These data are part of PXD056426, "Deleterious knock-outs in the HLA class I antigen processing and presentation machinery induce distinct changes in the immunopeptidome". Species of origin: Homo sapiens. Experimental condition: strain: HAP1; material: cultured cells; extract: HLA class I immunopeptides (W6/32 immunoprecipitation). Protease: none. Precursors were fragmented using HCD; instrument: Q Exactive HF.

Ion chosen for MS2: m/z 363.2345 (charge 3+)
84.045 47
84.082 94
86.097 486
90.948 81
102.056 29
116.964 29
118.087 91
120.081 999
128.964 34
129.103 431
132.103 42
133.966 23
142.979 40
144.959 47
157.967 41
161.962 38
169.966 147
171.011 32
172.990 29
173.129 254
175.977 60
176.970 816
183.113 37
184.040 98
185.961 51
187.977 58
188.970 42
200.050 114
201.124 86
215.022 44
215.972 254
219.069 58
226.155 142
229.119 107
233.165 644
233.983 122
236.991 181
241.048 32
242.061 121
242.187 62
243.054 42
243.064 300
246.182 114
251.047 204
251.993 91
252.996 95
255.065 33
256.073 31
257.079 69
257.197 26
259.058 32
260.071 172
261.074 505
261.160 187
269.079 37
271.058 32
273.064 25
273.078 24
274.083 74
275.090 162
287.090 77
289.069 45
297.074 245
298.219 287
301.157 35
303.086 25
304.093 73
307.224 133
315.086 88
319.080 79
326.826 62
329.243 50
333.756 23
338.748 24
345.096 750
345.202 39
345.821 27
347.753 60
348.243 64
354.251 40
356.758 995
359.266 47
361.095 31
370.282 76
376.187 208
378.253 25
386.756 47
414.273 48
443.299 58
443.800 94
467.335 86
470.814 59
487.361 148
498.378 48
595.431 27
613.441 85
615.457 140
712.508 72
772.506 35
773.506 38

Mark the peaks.
y1	118.09
y2	246.18
y3	359.27
y4	487.36
y5	615.46
y6	712.51
y6++	356.76
y7++	414.27
y8++	470.81
b2	261.16
b3	376.19
y6-NH3++	348.24
a2	233.17
int(PKK)	354.25
int(KKI)	370.28
int(PKKI)	467.34
int(KKIK)	498.38
int(PKKIK)	595.43
immonium K-NH3	84.08
immonium L/I	86.10
immonium F	120.08

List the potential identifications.
FIDPKKIKV (confidence 99%)

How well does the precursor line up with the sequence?
From the calculated m/z, 363.2340, an error of +1.4 ppm follows.

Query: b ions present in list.
b2 and b3.

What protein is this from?
ATP-dependent RNA helicase DDX19A (DDX19A, Q9NUU7), residues 229 to 237; number of other genes with the same peptide: 1.

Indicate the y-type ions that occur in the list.
y1, y2, y3, y4, y5, y6, y7 and y8.